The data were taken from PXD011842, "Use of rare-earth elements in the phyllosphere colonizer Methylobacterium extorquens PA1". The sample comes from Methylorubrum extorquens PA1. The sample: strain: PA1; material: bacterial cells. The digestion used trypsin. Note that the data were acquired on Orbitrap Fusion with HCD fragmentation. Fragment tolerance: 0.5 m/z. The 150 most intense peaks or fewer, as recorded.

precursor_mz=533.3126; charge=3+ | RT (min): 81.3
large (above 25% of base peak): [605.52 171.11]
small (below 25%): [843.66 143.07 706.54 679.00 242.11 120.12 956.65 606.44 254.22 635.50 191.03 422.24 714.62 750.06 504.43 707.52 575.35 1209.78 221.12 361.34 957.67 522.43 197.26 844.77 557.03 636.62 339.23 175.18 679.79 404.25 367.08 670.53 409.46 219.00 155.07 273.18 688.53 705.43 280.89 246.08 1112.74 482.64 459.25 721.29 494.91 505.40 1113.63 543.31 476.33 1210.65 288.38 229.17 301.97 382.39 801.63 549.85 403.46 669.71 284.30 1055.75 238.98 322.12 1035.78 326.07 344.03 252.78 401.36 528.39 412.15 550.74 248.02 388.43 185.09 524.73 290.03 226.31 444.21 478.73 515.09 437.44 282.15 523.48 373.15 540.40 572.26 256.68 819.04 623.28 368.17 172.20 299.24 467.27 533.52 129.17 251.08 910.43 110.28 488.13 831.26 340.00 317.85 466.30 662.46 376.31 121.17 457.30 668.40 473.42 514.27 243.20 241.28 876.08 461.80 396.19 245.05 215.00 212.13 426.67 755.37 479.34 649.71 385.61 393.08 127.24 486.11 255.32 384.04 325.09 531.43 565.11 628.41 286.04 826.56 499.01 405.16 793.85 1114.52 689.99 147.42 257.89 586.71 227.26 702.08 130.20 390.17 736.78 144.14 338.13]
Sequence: VAAFPGVLHAILYAR [very high]
Modified residues: none | Calculated monoisotopic mass: 1596.9140 Da | Mass error: +1.2 ppm | Intensity explained: 61% | Bonds covered: 12 of 14
Fragment annotation: 175.18 = y1; 522.43 = y4; 635.50 = y5; 706.54 = y6; 843.66 = y7; 422.24 = y7^2; 956.65 = y8; 1112.74 = y10; 557.03 = y10^2; 1209.78 = y11; 605.52 = y11^2; 679.00 = y12^2; 714.62 = y13^2; 750.06 = y14^2; 171.11 = b2; 242.11 = b3; 543.31 = b6; 229.17 = y2-NH3; 504.43 = y4-H2O; 688.53 = y6-H2O; 143.07 = a2; 361.34 = a4; 120.12 = immonium F; 523.48 = y4 13C; 636.62 = y5 13C; 707.52 = y6 13C; 844.77 = y7 13C; 957.67 = y8 13C; 1113.63 = y10 13C; 1210.65 = y11 13C